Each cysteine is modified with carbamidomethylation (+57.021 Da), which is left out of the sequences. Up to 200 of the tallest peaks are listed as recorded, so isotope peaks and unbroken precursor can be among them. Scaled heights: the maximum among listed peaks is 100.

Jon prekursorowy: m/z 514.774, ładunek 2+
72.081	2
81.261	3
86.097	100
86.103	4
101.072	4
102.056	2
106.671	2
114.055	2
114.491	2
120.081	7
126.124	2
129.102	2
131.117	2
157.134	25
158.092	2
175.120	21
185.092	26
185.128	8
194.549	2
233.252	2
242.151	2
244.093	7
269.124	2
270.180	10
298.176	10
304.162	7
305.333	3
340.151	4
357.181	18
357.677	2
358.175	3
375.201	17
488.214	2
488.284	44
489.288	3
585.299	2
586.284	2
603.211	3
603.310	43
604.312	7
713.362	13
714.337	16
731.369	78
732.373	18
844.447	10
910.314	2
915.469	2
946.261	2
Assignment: [Acetyl]-AAIQDLAER, firm, 99%
Calculated monoisotopic mass: 1027.5298 Da
Explained intensity: 91%
Cleavages seen: 8 of 8
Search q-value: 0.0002
Neutral mass: 1027.533 Da
Fragment assignments: 175.120 y(1) +R | 304.162 y(2) +E | 375.201 y(3) +A | 488.284 y(4) +L | 603.310 y(5) +D | 731.369 y(6) +Q | 844.447 y(7) +I | 114.055 b(1) +[Acetyl]-A | 185.092 b(2) +A | 298.176 b(3) +I | 158.092 y(1)-NH3 | 358.175 y(3)-NH3 | 585.299 y(5)-H2O | 586.284 y(5)-NH3 | 713.362 y(6)-H2O | 714.337 y(6)-NH3 | 357.181 y(6)-H2O²⁺ | 357.677 y(6)-NH3²⁺ | 270.180 a(3) | 157.134 internal AI-CO | 185.128 internal AI | 242.151 internal IQ | 244.093 internal QD | 86.097 imm L/I | 101.072 imm Q | 102.056 imm E | 489.288 y(4) isotope | 604.312 y(5) isotope | 732.373 y(6) isotope

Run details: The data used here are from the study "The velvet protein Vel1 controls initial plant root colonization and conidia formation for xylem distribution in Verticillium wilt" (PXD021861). Species of origin: Verticillium dahliae JR2. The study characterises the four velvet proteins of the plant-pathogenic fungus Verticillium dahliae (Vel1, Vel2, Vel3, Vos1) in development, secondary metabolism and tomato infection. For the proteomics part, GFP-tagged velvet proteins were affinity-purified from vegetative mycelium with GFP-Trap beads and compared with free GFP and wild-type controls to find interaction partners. Sample details: strain: JR2; material: vegetative mycelium; medium: potato dextrose medium; time: 72 h growth; extract: GFP-Trap affinity pull-down eluate. The proteins had been digested by trypsin. Acquisition details: instrument Q Exactive HF, fragmentation HCD.